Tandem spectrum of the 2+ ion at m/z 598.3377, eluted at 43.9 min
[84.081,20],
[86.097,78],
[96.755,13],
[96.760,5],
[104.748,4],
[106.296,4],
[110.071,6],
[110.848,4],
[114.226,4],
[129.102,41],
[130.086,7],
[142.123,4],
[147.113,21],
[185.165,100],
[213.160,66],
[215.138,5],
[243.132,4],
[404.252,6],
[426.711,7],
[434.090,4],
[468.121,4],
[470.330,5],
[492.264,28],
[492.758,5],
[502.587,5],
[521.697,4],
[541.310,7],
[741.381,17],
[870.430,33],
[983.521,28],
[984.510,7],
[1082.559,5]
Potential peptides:
1. LVIEAEHKEK (prob. 0.99)
Mods: none | Calculated monoisotopic mass: 1194.6608 Da | Explained intensity: 86% | Cleavages seen: 6 of 9 | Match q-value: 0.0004 | Precursor neutral mass: 1194.661 Da | Order not fixed by the main ion series: L1-V2, A5-E6, K8-E9
Fragment ions: 147.113: y(1) +K, 404.252: y(3) +KE, 541.310: y(4) +H, 741.381: y(6) +AE, 870.430: y(7) +E, 983.521: y(8) +I, 492.264: y(8)²⁺, 213.160: b(2) +LV, 129.102: y(1)-H2O, 130.086: y(1)-NH3, 426.711: y(7)-H2O²⁺, 185.165: a(2), 215.138: int IE-CO, 243.132: int IE, 84.081: imm. K-NH3, 86.097: imm. L/I, 110.071: imm. H

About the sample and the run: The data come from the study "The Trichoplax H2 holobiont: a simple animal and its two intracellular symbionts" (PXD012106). The sample analysed here came from Trichoplax sp. H2. Sample conditions: material: whole animals. Cleavage enzyme: trypsin. For these measurements the instrument was Q Exactive and fragmentation was done by HCD.